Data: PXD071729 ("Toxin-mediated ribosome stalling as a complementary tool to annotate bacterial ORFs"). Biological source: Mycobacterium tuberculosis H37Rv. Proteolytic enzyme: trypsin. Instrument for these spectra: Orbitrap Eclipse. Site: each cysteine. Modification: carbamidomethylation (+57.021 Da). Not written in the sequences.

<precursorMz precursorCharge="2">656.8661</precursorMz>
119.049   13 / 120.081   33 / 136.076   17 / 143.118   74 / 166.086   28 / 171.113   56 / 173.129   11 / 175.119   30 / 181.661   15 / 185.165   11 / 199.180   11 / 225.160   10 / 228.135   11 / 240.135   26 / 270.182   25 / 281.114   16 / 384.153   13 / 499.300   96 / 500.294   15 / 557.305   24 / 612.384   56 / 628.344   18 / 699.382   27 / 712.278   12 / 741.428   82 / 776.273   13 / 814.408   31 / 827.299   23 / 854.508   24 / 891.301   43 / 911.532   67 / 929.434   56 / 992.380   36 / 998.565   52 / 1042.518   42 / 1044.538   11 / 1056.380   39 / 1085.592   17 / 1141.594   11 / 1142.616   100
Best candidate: AVGSSGLELPVGAR
Estimated confidence: very strong, 99%
Mods: none
Share of listed intensity explained: 51%
Bonds covered: 9 of 13
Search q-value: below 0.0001
Source protein: Probable conserved lipoprotein LpqF (lpqF, O06155)
Location: 228-241
Measured neutral mass: 1311.718 Da
Order not fixed by the main ion series: A1-V2, P10-A13
Fragment assignments:
119.049   13 "n/a" / 120.081   33 "n/a" / 136.076   17 "n/a" / 143.118   74 "a2" / 166.086   28 "n/a" / 171.113   56 "b2" / 173.129   11 "n/a" / 175.119   30 "y1" / 181.661   15 "n/a" / 185.165   11 "n/a" / 199.180   11 "n/a" / 225.160   10 "n/a" / 228.135   11 "b3" / 240.135   26 "n/a" / 270.182   25 "n/a" / 281.114   16 "n/a" / 384.153   13 "n/a" / 499.300   96 "y5" / 500.294   15 "n/a" / 557.305   24 "n/a" / 612.384   56 "y6" / 628.344   18 "n/a" / 699.382   27 "n/a" / 712.278   12 "n/a" / 741.428   82 "y7" / 776.273   13 "n/a" / 814.408   31 "n/a" / 827.299   23 "n/a" / 854.508   24 "y8" / 891.301   43 "n/a" / 911.532   67 "y9" / 929.434   56 "n/a" / 992.380   36 "n/a" / 998.565   52 "y10" / 1042.518   42 "n/a" / 1044.538   11 "n/a" / 1056.380   39 "n/a" / 1085.592   17 "y11" / 1141.594   11 "n/a" / 1142.616   100 "y12"
Further peaks fit a co-eluting peptide: VAVLDDAAGPLDR, 2+, precursor 656.35. Ions: b3 270.182, y5 557.305, y6 628.344, y7 699.382, y8 814.408, y9 929.434, y10 1042.518, y11 1141.594